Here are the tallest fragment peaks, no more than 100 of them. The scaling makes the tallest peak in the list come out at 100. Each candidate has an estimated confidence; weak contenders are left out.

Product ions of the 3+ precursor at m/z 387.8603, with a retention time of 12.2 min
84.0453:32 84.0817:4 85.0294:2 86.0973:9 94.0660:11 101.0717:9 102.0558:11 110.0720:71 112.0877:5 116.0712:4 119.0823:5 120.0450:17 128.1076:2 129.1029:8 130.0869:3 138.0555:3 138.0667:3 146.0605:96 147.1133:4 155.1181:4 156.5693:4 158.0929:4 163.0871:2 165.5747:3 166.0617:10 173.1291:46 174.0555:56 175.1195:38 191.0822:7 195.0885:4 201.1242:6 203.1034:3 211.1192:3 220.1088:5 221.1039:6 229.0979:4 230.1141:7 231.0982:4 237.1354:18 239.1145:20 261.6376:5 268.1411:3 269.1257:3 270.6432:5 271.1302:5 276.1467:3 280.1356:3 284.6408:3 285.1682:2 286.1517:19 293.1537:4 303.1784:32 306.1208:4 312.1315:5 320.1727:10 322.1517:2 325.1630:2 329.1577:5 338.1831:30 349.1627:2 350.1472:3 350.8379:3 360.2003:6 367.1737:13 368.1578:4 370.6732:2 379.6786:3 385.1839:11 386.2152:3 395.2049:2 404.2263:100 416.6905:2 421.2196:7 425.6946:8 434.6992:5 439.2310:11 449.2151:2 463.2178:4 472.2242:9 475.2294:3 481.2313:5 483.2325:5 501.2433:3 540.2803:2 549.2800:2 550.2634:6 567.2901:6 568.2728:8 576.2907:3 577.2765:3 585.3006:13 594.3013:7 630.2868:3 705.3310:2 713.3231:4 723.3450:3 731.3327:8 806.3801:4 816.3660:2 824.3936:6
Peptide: TVHTEW(kyn)TQR, probability 90%
Modified residues: oxidation to kynurenine on W6; Monoisotopic mass: 1160.5574 Da; Error: +1.4 ppm; Protein match: Acylamino-acid-releasing enzyme (APEH, P13798); Protein's organism: Homo sapiens; Measured neutral mass: 1160.559 Da; Order not fixed by the main ion series: T1-V2
Fragment annotation: 84.05 is immonium E-H2O, 101.07 is immonium Q, 102.06 is immonium E, 110.07 is immonium H, 112.09 is immonium R-NH3, 158.09 is y1-NH3, 173.13 is a2, 175.12 is y1, 201.12 is b2, 203.10 is TE-CO internal, 211.12 is HT-CO internal, 221.10 is HT-H2O internal, 230.11 is TQ internal, 231.10 is TE internal, 237.14 is VH internal, 239.11 is HT internal, 284.64 is b5(2+), 285.17 is y2-H2O, 286.15 is y2-NH3, 303.18 is y2, 320.17 is b3-H2O, 338.18 is b3, 350.15 is HTE-H2O internal, 368.16 is HTE internal, 370.67 is b6-H2O(2+), 379.68 is b6(2+), 386.22 is y3-H2O, 404.23 is y3, 421.22 is b4-H2O, 439.23 is b4, 472.22 is y7-H2O(2+), 481.23 is y7(2+), 540.28 is a5, 550.26 is b5-H2O, 568.27 is b5, 576.29 is y4-H2O, 577.28 is y4-NH3, 594.30 is y4, 705.33 is y5-H2O, 723.35 is y5, 806.38 is y6-H2O, 824.39 is y6

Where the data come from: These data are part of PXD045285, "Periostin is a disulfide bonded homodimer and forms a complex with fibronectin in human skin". Sample species: Homo sapiens. The sample: material: pulmonary fibroblasts; fraction: gel band 7; extract: silver-stained gel band, in-gel tryptic digest. Digestion of the proteins employed trypsin. Spectra from Orbitrap Eclipse, fragmentation method HCD.